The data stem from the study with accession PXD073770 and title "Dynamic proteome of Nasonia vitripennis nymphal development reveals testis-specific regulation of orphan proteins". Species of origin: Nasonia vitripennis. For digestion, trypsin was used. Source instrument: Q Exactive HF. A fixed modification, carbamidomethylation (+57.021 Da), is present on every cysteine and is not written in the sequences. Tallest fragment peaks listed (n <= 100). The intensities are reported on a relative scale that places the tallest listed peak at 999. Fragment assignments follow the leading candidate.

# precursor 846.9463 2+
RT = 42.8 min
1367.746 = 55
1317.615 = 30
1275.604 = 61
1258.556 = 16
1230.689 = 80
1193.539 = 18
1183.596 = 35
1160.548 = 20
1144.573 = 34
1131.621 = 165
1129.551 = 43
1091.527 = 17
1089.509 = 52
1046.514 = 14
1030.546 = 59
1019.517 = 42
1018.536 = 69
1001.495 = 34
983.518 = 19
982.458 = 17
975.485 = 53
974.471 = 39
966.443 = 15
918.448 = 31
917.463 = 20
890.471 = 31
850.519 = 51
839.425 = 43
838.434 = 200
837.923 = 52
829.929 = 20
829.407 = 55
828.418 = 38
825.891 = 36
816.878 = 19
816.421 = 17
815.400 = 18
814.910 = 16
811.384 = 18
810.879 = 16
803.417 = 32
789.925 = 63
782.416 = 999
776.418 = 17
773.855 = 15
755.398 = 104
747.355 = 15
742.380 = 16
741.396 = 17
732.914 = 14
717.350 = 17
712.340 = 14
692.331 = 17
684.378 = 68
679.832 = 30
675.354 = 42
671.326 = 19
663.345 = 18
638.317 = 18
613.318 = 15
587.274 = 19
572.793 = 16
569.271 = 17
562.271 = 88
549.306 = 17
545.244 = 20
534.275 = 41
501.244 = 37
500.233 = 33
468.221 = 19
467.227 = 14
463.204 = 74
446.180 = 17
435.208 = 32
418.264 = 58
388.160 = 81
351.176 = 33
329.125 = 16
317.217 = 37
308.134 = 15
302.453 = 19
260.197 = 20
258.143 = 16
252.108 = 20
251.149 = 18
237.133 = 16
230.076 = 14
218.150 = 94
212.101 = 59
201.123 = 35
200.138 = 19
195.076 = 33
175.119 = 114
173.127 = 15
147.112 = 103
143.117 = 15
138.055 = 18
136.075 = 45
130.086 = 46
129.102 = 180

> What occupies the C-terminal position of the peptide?
That is lysine (K).

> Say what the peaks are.
y1 147.112
y2 218.150
y3 317.217
y4 418.264
y5 549.306
y6 663.345
y7 776.418
y8 890.471
y9 1018.536
y10 1131.621
y11 1230.689
y12 1367.746
y12++ 684.378
y13++ 741.396
y14++ 789.925
b2 212.101
b4 463.204
b5 562.271
b6 675.354
b7 803.417
b8 917.463
b9 1030.546
b10 1144.573
b10++ 572.793
b11 1275.604
b11++ 638.317
y1-H2O 129.102
y1-NH3 130.086
y2-H2O 200.138
y2-NH3 201.123
y9-NH3 1001.495
b2-NH3 195.076
b3-H2O 308.134
b4-NH3 446.180
b5-NH3 545.244
b12-H2O++ 679.832
a4 435.208
a5 534.275
prec-NH3++ 838.434
int(NHV) 351.176

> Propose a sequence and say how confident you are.
1. NPNHVIQNLNMTVAK: 99%

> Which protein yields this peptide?
ABC transporter G family member 20 (A0A7M7QH09), residues 98 to 112; number of other genes with the same peptide: 1.

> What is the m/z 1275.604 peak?
m/z: 1275.604 | Ion: b11 | Description: the first 11 residues (NPNHVIQNLNM), charge 1+